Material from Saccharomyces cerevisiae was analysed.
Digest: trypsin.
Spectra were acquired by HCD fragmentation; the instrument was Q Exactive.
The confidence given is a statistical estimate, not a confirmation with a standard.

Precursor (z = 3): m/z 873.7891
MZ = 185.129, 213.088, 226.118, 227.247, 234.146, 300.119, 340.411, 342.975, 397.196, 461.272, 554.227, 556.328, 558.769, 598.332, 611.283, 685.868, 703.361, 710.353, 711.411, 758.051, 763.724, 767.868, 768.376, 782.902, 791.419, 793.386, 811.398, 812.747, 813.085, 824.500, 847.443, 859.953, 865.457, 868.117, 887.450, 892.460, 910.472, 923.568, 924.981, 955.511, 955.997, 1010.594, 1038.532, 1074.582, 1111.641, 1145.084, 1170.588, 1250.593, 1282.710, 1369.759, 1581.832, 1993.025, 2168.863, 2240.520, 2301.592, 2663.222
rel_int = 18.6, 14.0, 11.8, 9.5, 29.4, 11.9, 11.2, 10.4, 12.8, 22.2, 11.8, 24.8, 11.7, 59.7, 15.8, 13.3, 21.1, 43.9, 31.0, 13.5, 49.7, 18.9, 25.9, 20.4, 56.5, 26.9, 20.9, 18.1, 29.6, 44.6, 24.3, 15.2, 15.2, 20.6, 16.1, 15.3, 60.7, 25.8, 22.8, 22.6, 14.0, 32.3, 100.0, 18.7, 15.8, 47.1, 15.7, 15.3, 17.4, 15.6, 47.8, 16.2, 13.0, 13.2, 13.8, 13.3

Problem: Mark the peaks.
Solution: int PD 213.088; int QP 226.118; y2 234.146; int PDS 300.119; b7-18(2+) 397.196; y4 461.272; y10(2+) 556.328; y5 598.332; b5 611.283; b6 710.353; y6 711.411; y15-17(2+) 782.902; y15(2+) 791.419; b7-18 793.386; b7 811.398; y7 824.500; p-17(3+) 868.117; b8-18 892.460; b8 910.472; y8 923.568; y18(2+) 955.511; y9 1010.594; b9 1038.532; y10 1111.641; b11 1250.593; y12 1282.710; y13 1369.759; y15 1581.832

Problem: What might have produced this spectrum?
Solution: KGDYFVTVQPDSGNTSVLIHQVSK
Match probability: 0.99

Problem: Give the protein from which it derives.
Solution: Ribosome biogenesis protein ERB1 (ERB1, Q04660), residues 605 to 628.

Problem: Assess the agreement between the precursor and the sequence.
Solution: Calculation gives m/z 873.7853, hence an error of +4.4 ppm.